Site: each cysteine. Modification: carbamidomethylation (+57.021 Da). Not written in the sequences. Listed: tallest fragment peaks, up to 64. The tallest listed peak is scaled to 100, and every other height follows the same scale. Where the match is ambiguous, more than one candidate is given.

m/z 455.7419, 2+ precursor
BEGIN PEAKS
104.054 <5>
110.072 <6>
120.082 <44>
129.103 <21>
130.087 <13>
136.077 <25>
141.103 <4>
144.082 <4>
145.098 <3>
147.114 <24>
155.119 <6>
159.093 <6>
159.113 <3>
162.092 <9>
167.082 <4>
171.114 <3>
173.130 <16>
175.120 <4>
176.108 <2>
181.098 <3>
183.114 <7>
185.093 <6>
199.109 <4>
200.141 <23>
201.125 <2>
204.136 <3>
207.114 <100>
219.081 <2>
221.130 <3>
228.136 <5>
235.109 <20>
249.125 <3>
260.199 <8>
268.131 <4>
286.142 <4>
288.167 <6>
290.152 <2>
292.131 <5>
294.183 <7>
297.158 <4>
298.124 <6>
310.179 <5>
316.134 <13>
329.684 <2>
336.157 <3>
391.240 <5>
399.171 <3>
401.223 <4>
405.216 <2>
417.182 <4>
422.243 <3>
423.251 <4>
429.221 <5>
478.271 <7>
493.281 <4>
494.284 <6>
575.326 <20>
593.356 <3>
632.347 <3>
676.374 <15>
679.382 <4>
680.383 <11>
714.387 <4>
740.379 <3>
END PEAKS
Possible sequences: {"SFTPSMLK": "99%"}
Source protein: Mis12p (MIS12, A0A1D8PRL4)
Residues: 566-573
Residues the ladder does not order: S1-F2
Explained peaks: Imm-M 104.054, Imm-F 120.082, y1-H2O 129.103, y1-NH3 130.087, y1 147.114, int PS-H2O 167.082, int TP-CO 171.114, int TP-H2O 181.098, int PS 185.093, int TP 199.109, a2 207.114, int SM 219.081, int FT-CO 221.130, b2 235.109, int FT 249.125, y2 260.199, int TPS-H2O 268.131, int TPS 286.142, y5^2 288.167, int PSM-H2O 298.124, int PSM 316.134, y6-H2O^2 329.684, b3 336.157, y3 391.240, int TPSM 417.182, int PSML 429.221, y4 478.271, y5 575.326, y6 676.374

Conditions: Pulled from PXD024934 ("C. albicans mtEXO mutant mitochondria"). Organism of origin: Candida albicans. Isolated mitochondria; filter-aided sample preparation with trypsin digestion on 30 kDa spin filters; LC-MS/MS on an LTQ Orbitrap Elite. Conditions of this sample: material: isolated mitochondria; extract: FASP trypsin digest. Digestion enzyme: trypsin. For these measurements the instrument was LTQ Orbitrap Elite and fragmentation was done by HCD.